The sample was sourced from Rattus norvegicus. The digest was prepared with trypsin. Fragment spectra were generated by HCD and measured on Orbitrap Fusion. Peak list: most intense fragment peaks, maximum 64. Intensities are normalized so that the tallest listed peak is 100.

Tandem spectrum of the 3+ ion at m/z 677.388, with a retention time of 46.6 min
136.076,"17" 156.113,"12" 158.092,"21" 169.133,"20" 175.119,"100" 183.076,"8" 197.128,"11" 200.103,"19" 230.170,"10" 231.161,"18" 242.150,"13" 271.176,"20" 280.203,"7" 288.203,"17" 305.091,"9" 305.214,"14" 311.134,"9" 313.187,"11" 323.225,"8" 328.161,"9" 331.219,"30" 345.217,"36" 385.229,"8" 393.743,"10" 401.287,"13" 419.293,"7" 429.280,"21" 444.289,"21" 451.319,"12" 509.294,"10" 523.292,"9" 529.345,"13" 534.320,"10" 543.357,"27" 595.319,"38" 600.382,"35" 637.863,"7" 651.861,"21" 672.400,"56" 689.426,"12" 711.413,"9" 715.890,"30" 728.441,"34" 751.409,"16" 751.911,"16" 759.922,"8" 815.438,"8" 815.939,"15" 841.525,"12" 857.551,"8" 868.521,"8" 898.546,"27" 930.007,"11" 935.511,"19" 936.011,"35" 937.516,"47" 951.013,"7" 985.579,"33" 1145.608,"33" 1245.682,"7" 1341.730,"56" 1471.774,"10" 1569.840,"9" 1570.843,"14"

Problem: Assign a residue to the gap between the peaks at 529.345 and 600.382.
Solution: A residue mass of 71.037, that of alanine (A), matches the observed gap of 71.037.

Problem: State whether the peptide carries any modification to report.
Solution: Reportable modification: yes; a TMTpro tag on the N-terminus and carbamidomethylation on C6.

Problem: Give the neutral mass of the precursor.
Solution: 2029.142 Da [(m/z − 1.00728) × 3].

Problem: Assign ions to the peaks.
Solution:
* 158.092 = y1-NH3
* 169.133 = int PV-CO
* 175.119 = y1
* 197.128 = int PV
* 200.103 = int QA
* 231.161 = b1(2+)
* 242.150 = int LQ
* 271.176 = y2-NH3
* 288.203 = y2
* 305.091 = int C[+57.0215]SG
* 305.214 = intact tag
* 313.187 = int LQA
* 328.161 = int QAQ
* 345.217 = b3(2+)
* 385.229 = b4-NH3(2+)
* 393.743 = b4(2+)
* 401.287 = y3
* 523.292 = b6(2+)
* 529.345 = y4
* 543.357 = b2-NH3
* 595.319 = b8(2+)
* 600.382 = y5
* 651.861 = b9(2+)
* 672.400 = b3-NH3
* 689.426 = b3
* 711.413 = y6-NH3
* 715.890 = b10(2+)
* 728.441 = y6
* 751.409 = b11(2+)
* 751.911 = b11(2+) iso1
* 815.438 = b12(2+)
* 815.939 = b12(2+) iso1
* 841.525 = y7
* 868.521 = b5-NH3
* 898.546 = y8
* 985.579 = y9
* 1145.608 = y10
* 1341.730 = y12
* 1569.840 = y14
* 1570.843 = y14 iso1

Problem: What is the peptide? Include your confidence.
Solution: [+304.2071]-RVEPVC[+57.0215]SGLQAQILR - 99%

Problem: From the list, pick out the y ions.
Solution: y1, y2, y3, y4, y5, y6, y7, y8, y9, y10, y12 and y14.

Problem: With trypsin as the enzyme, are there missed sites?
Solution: Yes; the enzyme missed 1, after R1.

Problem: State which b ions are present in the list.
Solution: b1, b3, b4, b6, b8, b9, b10, b11 and b12.